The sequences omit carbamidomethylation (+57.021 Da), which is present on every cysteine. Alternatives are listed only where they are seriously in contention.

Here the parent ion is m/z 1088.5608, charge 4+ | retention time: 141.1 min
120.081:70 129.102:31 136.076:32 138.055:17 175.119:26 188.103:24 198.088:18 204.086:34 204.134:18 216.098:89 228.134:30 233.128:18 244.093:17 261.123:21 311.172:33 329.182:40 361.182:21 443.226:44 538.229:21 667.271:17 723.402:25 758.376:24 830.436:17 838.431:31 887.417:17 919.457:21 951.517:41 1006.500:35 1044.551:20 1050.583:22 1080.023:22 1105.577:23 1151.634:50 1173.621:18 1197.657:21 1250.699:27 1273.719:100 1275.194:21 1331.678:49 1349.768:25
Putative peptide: NTLNPYYNESFSFEVPFEQIQKVQVVVTVLDYDKIGK 0.90
Precursor error: +0.9 ppm; Intensity explained: 69%; Backbone bonds with an ion: 12 of 36; Source protein: Synaptotagmin-1 (Syt1, P46096); Location: 333-369; Protein's organism: Mus musculus; Neutral mass: 4350.214 Da; Order taken from the database: N1-T2, P5-V15, P16-V25, Y32-I35, G36-K37
Fragment matches: 204.13 is y2 +GK | 723.40 is y6 | 838.43 is y7 +D | 951.52 is y8 +L | 1050.58 is y9 +V | 1151.63 is y10 +T | 1250.70 is y11 +V | 1349.77 is y12 +V | 1273.72 is y22^2+ | 216.10 is b2 +NT | 329.18 is b3 +L | 443.23 is b4 +N | 129.10 is y1-H2O | 198.09 is b2-H2O | 311.17 is b3-H2O | 188.10 is a2 | 228.13 is LN internal | 233.13 is PY-CO internal | 244.09 is NE internal | 261.12 is PY internal | 538.23 is NPYY internal | 667.27 is PYYNE internal | 120.08 is imm F | 136.08 is imm Y

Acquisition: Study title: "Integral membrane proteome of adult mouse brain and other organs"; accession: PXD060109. Sample organism: Mus musculus. The sample: genotype: wild type; material: forebrain; extract: integral membrane fraction (carbonate-extracted); time: adult. The proteins were cleaved with trypsin.